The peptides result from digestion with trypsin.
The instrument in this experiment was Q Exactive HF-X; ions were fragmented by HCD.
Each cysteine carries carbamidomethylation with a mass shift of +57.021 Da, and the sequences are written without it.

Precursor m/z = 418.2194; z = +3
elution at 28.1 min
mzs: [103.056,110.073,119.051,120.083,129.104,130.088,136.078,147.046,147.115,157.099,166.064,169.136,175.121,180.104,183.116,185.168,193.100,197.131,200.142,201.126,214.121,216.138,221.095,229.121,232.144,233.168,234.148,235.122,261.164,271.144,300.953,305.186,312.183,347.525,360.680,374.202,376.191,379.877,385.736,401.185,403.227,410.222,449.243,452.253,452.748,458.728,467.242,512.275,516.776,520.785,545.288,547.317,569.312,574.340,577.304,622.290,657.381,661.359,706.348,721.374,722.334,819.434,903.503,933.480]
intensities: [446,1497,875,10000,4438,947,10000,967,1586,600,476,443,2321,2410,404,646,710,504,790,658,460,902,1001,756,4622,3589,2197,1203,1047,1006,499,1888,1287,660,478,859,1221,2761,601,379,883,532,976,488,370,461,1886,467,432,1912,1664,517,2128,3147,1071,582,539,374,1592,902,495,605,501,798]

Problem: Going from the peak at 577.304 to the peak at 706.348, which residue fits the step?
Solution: The step is 129.044; glutamate (E) has residue mass 129.043 and matches it.

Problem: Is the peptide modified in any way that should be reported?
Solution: Negative.

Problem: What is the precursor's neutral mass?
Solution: Neutral mass: 1251.636 Da; formula: (m/z − 1.00728) × 3.

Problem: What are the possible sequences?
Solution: YGVNLEQHHR (strong)

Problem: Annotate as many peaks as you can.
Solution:
110.073: Imm-H
136.078: Imm-Y
175.121: y1
193.100: a2
221.095: b2
271.144: int. GVN
312.183: y2
410.222: y6++
449.243: y3
458.728: y7-NH3++
467.242: y7++
516.776: y8++
545.288: y9++
577.304: y4
706.348: y5
819.434: y6
933.480: y7

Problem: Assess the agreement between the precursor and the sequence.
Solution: The theoretical value, m/z 418.2109, yields a relative error of +20.3 ppm.